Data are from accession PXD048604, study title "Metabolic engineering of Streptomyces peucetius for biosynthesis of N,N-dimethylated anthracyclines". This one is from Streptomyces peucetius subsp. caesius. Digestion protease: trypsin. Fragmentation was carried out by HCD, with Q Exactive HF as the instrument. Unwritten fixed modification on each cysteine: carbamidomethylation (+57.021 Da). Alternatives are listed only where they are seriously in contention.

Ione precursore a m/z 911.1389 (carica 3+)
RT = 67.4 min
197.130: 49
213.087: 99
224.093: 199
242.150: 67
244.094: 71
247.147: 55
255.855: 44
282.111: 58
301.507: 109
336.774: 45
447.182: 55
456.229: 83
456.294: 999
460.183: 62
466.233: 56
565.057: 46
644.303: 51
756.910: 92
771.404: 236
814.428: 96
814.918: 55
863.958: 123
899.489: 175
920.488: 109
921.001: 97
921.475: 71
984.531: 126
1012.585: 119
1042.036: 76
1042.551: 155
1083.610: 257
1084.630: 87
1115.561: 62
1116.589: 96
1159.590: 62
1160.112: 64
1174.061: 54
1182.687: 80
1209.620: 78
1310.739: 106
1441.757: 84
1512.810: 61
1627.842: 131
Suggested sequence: ALETSFDGALVDAMQVALKAEDPIAR
Confidence: very high
Bonds covered: 16 of 25
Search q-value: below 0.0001
Precursor neutral mass: 2730.395 Da
Residues the ladder does not order: A1-E3, T4-S5, G8-A9, A20-D22, P23-R26
Peaks accounted for: 456.294: y4; 771.404: y7; 899.489: y8; 1012.585: y9; 1083.610: y10; 1182.687: y11; 1310.739: y12; 1441.757: y13; 1512.810: y14; 756.910: y14^2; 1627.842: y15; 814.428: y15^2; 863.958: y16^2; 920.488: y17^2; 984.531: y19^2; 1042.036: y20^2; 1115.561: y21^2; 1209.620: y23^2; 213.087: internal DP; 242.150: internal GAL; 244.094: internal DGA